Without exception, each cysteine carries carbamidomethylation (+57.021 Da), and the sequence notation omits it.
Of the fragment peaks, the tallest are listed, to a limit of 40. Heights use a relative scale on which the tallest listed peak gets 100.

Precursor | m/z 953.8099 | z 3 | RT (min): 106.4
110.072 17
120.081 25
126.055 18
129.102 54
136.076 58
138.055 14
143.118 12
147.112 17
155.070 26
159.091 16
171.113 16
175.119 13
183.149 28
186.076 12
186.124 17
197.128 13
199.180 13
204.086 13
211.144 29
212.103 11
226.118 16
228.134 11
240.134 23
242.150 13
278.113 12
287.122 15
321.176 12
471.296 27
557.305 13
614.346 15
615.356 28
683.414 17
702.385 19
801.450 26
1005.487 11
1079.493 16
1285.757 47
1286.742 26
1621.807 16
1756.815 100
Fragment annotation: y1 +K (147.112) | y3 +SS (321.176) | y10 (1079.493) | y16 (1756.815) | b2 +IG (171.113) | y1-H2O (129.102) | a2 (143.118) | int. PAA (240.134) | int. AAV (242.150) | int. PAAVAF (557.305) | imm(H) (110.072) | imm(F) (120.081) | imm(Y) (136.076) | imm(W) (159.091)
Putative peptide: IGYNPAAVAFVPISGWHGDNMLEVSSK
Certainty: tentative, 60%

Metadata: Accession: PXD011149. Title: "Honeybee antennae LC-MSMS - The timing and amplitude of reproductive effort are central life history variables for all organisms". The biological source of the sample is Apis mellifera. Proteolytic enzyme: trypsin. Source instrument: Q Exactive.